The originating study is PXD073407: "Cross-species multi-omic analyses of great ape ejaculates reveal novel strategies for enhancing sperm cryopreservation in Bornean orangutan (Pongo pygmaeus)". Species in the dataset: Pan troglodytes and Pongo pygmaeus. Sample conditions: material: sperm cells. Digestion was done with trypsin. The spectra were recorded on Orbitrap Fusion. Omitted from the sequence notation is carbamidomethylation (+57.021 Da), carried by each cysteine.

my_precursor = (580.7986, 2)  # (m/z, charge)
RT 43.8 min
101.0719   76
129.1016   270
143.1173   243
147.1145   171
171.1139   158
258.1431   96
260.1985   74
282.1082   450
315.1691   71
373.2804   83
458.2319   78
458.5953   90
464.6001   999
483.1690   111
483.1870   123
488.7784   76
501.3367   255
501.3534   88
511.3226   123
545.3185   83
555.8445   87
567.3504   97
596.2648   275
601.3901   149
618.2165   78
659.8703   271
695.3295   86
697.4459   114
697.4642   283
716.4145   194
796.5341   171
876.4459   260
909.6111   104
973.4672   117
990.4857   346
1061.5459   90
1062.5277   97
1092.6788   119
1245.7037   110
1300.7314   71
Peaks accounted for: y1 +K (147.1145), y2 +L (260.1985), y3 +L (373.2804), y5 +VE (601.3901), y6 +D (716.4145), y7 +C (876.4459), y8 +N (990.4857), y9 +A (1061.5459), b2 +VA (171.1139), y1-H2O (129.1016), y8-NH3 (973.4672), a2 (143.1173)
Sequence: VANCDVELLK
Confidence: very strong, 99%
PTMs: only the fixed ones
Elemental formula: C49H85N13O17S
Error: -6.9 ppm
Matched intensity: 32%
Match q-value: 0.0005
Order taken from the database: V6-E7